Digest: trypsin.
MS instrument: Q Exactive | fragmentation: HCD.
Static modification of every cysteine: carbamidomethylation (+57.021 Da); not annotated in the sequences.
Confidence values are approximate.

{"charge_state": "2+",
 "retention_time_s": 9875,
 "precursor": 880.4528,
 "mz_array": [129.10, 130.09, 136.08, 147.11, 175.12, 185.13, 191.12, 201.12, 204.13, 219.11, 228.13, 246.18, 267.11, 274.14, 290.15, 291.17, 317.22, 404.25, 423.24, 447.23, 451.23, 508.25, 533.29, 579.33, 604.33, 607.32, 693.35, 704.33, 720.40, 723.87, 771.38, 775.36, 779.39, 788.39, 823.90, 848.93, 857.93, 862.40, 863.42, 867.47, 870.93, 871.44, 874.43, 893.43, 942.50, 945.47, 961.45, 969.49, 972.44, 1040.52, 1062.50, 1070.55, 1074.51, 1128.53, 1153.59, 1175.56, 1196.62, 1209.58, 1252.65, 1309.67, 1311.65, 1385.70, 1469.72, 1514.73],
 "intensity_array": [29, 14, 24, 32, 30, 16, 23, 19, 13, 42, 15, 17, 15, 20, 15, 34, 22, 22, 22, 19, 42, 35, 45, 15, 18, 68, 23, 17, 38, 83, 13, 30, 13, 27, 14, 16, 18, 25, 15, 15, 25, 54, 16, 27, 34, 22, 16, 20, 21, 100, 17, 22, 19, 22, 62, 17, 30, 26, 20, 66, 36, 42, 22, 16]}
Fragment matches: {"147.11": "y1", "246.18": "y2", "317.22": "y3", "533.29": "y5", "893.43": "y8", "447.23": "y8^2+", "1040.52": "y9", "1153.59": "y10", "1252.65": "y11", "1309.67": "y12", "723.87": "y13^2+", "788.39": "y14^2+", "823.90": "y15^2+", "185.13": "b2", "451.23": "b4", "508.25": "b5", "607.32": "b6", "720.40": "b7", "867.47": "b8", "1514.73": "b14", "129.10": "y1-H2O", "130.09": "y1-NH3", "779.39": "y14-H2O^2+", "423.24": "a4", "871.44": "precursor-H2O^2+", "201.12": "internal-SI", "267.11": "internal-EH"}
Leading candidate: LAEHGVIFCSISEAVK, very strong, 99%
PTMs: only the fixed ones | Elemental formula: C78H126N20O24S | Monoisotopic mass: 1758.8975 Da | Precursor error: -3.6 ppm | Explained intensity: 53% | Cleavages seen: 12 of 15 | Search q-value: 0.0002 | Neutral mass: 1758.891 Da